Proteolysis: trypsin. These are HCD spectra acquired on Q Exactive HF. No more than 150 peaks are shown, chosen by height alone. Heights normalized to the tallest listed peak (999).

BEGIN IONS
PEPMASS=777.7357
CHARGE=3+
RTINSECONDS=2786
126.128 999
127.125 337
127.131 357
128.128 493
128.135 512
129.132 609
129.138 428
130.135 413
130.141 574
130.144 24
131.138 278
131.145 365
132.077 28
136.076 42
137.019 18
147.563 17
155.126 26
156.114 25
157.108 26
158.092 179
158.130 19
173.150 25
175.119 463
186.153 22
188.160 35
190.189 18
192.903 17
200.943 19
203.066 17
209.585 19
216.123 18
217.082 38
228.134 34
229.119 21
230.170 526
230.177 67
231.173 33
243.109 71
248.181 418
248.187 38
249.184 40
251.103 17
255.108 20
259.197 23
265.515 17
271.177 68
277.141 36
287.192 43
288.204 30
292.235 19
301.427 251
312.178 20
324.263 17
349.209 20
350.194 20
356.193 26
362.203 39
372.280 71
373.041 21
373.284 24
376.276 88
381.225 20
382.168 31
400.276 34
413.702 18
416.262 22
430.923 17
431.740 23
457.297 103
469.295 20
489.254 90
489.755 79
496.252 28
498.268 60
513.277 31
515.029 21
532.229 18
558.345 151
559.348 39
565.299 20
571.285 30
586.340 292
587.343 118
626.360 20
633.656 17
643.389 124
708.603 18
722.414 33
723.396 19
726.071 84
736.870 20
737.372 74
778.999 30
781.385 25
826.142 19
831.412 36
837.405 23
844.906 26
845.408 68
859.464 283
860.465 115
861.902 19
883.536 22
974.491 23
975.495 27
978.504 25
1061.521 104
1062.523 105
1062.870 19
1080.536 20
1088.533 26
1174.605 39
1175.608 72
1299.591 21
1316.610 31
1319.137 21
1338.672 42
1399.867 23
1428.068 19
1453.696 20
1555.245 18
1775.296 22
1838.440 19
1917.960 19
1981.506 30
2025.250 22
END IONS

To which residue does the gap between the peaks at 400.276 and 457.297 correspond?
Difference 57.021, in line with glycine (G) (residue mass 57.021).

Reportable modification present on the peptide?
Yes, it bears a TMT 6/10/11-plex tag on the N-terminus.

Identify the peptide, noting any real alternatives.
(+229.16)-GLGEHRDYLSDSELNQLR
ID confidence: 99%
Lower-ranked matches: n/a

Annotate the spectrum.
126.128  reporter ion
127.125  reporter ion
127.131  reporter ion
128.128  reporter ion
128.135  reporter ion
129.132  reporter ion
129.138  reporter ion
130.135  reporter ion
130.141  reporter ion
130.144  reporter ion
131.138  reporter ion
131.145  reporter ion
136.076  immonium Y
157.108  y1-H2O
158.092  y1-NH3
175.119  y1
230.170  cleaved tag
231.173  cleaved tag isotope
259.197  a1
271.177  y2-NH3
287.192  b1
288.204  y2
356.193  int(LNQ)
362.203  b5++
372.280  a2
373.284  a2 isotope
400.276  b2
416.262  y3
431.740  b6-NH3++
457.297  b3
489.254  b7-NH3++
489.755  b7-NH3++ isotope
513.277  y4-NH3
558.345  a4
559.348  a4 isotope
586.340  b4
587.343  b4 isotope
626.360  y5-NH3
643.389  y5
723.396  b5
736.870  b11++
844.906  b13++
859.464  y7
860.465  y7 isotope
974.491  y8
975.495  y8 isotope
1061.521  y9
1062.523  y9 isotope
1174.605  y10